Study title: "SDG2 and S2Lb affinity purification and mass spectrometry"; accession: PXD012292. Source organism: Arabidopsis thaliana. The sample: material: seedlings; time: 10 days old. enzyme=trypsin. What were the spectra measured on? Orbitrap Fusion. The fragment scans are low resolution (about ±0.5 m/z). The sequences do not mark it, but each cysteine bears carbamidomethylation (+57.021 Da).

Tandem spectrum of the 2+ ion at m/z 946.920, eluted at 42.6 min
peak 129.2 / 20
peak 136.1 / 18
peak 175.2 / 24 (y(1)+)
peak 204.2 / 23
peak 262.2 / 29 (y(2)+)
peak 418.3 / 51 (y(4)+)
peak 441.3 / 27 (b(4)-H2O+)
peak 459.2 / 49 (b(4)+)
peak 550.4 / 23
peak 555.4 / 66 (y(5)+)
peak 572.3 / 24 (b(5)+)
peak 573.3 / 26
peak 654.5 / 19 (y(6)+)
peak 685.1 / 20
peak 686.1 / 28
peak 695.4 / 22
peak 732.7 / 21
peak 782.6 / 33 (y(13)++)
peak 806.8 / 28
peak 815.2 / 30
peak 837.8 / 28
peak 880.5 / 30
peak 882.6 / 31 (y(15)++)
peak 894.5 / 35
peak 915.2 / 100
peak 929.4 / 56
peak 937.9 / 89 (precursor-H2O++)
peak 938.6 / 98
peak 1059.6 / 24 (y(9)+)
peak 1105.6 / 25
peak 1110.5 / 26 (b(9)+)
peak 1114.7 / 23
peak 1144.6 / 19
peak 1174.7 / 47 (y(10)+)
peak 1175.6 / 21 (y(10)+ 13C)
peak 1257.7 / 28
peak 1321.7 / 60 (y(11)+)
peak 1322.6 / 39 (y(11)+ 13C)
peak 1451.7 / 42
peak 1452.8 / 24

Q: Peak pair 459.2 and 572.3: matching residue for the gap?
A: Gap: 113.1 | Match: leucine or isoleucine (L/I) | Residue mass: 113.1

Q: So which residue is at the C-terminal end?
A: R (arginine).

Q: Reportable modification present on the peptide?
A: Yes, report oxidation on M9.

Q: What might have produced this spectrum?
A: EAEEIFDEM[Oxidation]EVHGVSR
Assignment confidence: secure, 99%

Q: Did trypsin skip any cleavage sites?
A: Zero.